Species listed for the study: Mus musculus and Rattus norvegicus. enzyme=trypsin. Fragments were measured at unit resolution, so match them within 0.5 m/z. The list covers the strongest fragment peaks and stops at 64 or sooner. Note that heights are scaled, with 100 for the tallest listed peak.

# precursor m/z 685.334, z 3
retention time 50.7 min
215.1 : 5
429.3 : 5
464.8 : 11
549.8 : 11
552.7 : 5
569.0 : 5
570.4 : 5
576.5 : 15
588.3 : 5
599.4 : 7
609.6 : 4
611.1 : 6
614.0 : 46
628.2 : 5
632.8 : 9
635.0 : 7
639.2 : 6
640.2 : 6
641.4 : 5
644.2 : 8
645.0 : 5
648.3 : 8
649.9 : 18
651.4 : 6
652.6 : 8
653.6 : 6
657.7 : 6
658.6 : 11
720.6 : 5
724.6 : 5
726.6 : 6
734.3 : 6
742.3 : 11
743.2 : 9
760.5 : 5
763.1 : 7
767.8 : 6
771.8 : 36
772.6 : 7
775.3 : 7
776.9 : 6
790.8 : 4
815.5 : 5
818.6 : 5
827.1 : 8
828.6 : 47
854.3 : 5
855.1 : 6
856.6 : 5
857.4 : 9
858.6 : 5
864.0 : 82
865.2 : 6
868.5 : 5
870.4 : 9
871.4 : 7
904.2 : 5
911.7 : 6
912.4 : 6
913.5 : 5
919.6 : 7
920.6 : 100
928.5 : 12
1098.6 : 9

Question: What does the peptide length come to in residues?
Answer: 19 residues in total.

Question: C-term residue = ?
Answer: The residue is lysine (K).

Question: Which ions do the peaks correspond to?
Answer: 742.3 -> y6, 928.5 -> y8 +AD, 464.8 -> y8 2+, 1098.6 -> y10 +GI, 549.8 -> y10 2+, 771.8 -> y14 2+, 828.6 -> y15 2+ +L, 864.0 -> y16 2+ +A, 576.5 -> y16 3+, 920.6 -> y17 2+ +L, 614.0 -> y17 3+, 215.1 -> b2 +TL, 857.4 -> y7 or b8

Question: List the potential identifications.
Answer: {"TLLALGC(+47.98)HVGIADEHAEEK": "very likely, 85%", "something unlisted": "long shot, 15%"}